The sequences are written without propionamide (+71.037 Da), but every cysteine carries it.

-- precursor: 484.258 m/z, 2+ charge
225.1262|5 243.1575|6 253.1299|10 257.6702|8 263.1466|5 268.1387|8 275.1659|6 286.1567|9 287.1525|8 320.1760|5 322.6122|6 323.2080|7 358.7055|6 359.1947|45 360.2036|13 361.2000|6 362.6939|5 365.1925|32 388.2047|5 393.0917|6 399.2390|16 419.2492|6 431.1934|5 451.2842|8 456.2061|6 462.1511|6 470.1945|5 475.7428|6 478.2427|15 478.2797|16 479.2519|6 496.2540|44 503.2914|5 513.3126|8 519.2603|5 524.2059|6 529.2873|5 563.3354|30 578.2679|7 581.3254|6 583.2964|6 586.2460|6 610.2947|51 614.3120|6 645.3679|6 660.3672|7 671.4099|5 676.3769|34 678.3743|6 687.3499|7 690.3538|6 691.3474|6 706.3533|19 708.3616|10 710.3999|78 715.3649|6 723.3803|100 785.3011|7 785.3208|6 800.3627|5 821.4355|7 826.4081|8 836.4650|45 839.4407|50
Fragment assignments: 359.1947 y(3) | 496.2540 y(4) | 610.2947 y(5) | 723.3803 y(6) | 836.4650 y(7) | 478.2427 y(4)-H2O | 706.3533 y(6)-NH3 | 475.7428 precursor-NH3 2+ | 365.1925 internal-LNH | 478.2797 internal-LLNH
Leading candidate: MLLNHPDK - 50%; alternatively MILNHPDK - 50%
Measured neutral mass: 966.501 Da

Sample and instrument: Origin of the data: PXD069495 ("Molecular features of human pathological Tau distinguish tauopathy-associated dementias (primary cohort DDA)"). The material is from Homo sapiens. Experimental condition: material: cerebral cortex; clinical group: chronic traumatic encephalopathy; extract: sarkosyl-insoluble fraction. Protein digestion was performed with trypsin. Which instrument? timsTOF Pro.